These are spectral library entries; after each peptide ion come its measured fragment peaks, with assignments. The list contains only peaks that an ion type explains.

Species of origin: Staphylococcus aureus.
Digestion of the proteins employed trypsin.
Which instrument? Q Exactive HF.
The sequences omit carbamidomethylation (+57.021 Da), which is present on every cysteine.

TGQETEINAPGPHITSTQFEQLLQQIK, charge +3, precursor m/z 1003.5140
(1033.059 100%) y18++
(287.135 66%) b3
(1563.836 60%) y13
(629.399 42%) y5
(416.178 34%) b4
(516.314 33%) y4
(499.216 28%) b5-H2O
(502.277 28%) internal-PGPHI
(389.194 28%) internal-PGPH
(370.210 27%) internal-LQQ
(1462.791 26%) y12
(1068.578 25%) y19++
(742.481 25%) y6
(499.285 25%) y4-NH3
(1146.659 23%) y9
(371.229 23%) y3-NH3
(388.256 23%) y3
(1182.142 22%) y21++
(370.245 22%) y3-H2O
(498.303 22%) y4-H2O
(628.258 22%) b6-H2O
(1676.932 21%) y14
(1297.183 20%) y23++
(999.589 20%) y8
(388.182 18%) a4
(2065.106 17%) y18
Match confidence: 0.99

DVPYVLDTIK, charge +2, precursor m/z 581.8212
(86.097 100%) immonium L/I
(147.113 58%) y1
(129.102 48%) y1-H2O
(187.108 42%) a2
(84.081 42%) immonium K-NH3
(130.086 34%) y1-NH3
(260.197 20%) y2
(136.076 18%) immonium Y
(688.424 17%) y6
(851.488 13%) y7
(589.355 11%) y5
(360.192 10%) internal-VPY
(215.103 8%) b2
Match confidence: 0.99

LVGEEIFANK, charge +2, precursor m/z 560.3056
(86.097 100%) immonium L/I
(185.165 72%) a2
(316.114 21%) internal-GEE
(129.102 18%) y1-H2O
(187.072 18%) internal-GE
(479.262 17%) y4
(261.156 16%) y2
(120.081 15%) immonium F
(332.193 15%) y3
(213.160 12%) b2
(907.452 9%) y8
(147.113 9%) y1
(84.081 9%) immonium K-NH3
(102.055 7%) immonium E
(159.077 6%) internal-GE-CO
(130.087 6%) y1-NH3
(429.198 6%) internal-GEEI
(244.129 6%) y2-NH3
(84.045 5%) immonium E-H2O
(215.139 5%) internal-EI-CO
(243.134 4%) internal-EI
(592.344 4%) y5
(219.113 3%) internal-FA
(259.093 3%) internal-EE
(721.389 3%) y6
(315.166 3%) y3-NH3
(87.056 3%) immonium N
(270.182 3%) b3
Match confidence: 0.99

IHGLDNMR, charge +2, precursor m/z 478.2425
(110.072 100%) immonium H
(86.097 56%) immonium L/I
(705.335 56%) y6
(421.701 30%) y7++
(251.150 27%) b2
(175.119 24%) y1
(420.203 21%) y3
(223.156 15%) a2
(195.088 12%) internal-HG
(648.314 7%) y5
(158.093 6%) y1-NH3
(104.053 6%) immonium M
(535.230 6%) y4
(308.172 5%) b3
(403.176 4%) y3-NH3
(290.161 4%) b3-H2O
(412.696 4%) y7-H2O++
(87.056 4%) immonium N
(423.199 4%) internal-HGLD
(112.087 3%) immonium R-NH3
(167.093 3%) internal-HG-CO
(289.133 3%) y2-NH3
(230.078 3%) internal-DN
Match confidence: 0.99

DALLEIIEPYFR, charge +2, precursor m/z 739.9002
(582.304 100%) y4
(300.156 78%) b3
(187.072 61%) b2
(1066.557 59%) y8
(120.081 54%) immonium F
(937.513 54%) y7
(824.431 53%) y6
(136.076 53%) immonium Y
(175.119 45%) y1
(243.134 38%) internal-LE
(711.346 34%) y5
(1179.637 27%) y9
(199.181 24%) internal-LL-CO
(159.077 22%) a2
(227.176 20%) internal-LL
(565.279 20%) y4-NH3
(215.139 18%) internal-LE-CO
(542.281 17%) b5
(395.228 14%) b4-H2O
(272.161 14%) a3
(185.128 13%) internal-AL
(157.134 13%) internal-AL-CO
(261.124 13%) internal-PY
(413.239 12%) b4
(102.055 12%) immonium E
(305.161 11%) y2-NH3
(356.218 11%) internal-LLE
(233.129 10%) internal-PY-CO
(158.093 10%) y1-NH3
Match confidence: 0.99